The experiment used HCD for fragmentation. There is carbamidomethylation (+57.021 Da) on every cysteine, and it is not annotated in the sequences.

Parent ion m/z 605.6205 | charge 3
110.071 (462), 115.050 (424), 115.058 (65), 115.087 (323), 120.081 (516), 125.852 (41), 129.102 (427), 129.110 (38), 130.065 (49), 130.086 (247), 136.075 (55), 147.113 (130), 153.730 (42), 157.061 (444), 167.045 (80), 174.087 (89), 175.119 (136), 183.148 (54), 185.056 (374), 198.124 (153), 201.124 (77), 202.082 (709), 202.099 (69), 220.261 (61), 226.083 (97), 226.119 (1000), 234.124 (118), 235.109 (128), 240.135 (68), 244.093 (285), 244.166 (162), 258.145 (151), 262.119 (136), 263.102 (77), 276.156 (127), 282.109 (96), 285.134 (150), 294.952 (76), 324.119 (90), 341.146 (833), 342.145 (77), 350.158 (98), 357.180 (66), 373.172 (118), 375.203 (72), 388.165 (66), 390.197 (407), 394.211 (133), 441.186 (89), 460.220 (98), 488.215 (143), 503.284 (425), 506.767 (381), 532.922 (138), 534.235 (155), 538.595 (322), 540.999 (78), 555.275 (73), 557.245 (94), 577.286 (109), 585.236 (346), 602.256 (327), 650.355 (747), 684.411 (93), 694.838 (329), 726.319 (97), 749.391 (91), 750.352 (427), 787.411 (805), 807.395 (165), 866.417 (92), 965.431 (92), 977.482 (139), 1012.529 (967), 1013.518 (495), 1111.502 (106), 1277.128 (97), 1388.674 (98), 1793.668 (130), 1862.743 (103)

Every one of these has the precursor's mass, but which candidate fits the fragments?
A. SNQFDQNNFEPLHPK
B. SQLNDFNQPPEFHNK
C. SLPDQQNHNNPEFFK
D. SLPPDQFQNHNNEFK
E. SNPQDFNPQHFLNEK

Candidate E, SNPQDFNPQHFLNEK. The b and y ions that match come to 4 for A, 1 for B, 2 for C, 2 for D and 13 for E.

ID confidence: almost certain
What each peak is: 110.071 is Imm-H | 120.081 is Imm-F | 129.102 is y1-H2O | 130.086 is y1-NH3 | 147.113 is y1 | 174.087 is a2 | 185.056 is b2-NH3 | 198.124 is internal PQ-CO | 202.082 is b2 | 226.119 is internal PQ | 234.124 is internal FN-CO | 244.093 is internal QD | 258.145 is y2-H2O | 262.119 is internal FN | 276.156 is y2 | 282.109 is b3-NH3 | 285.134 is internal HF | 341.146 is internal PQD | 357.180 is internal LNE | 373.172 is y3-NH3 | 375.203 is internal FLN | 390.197 is y3 | 394.211 is y6++ | 488.215 is internal PQDF | 503.284 is y4 | 506.767 is y8++ | 538.595 is y13+++ | 555.275 is y9-NH3++ | 602.256 is internal PQDFN | 650.355 is y5 | 694.838 is y11++ | 750.352 is y12-NH3++ | 787.411 is y6 | 807.395 is y13++ | 1012.529 is y8 | 1388.674 is y11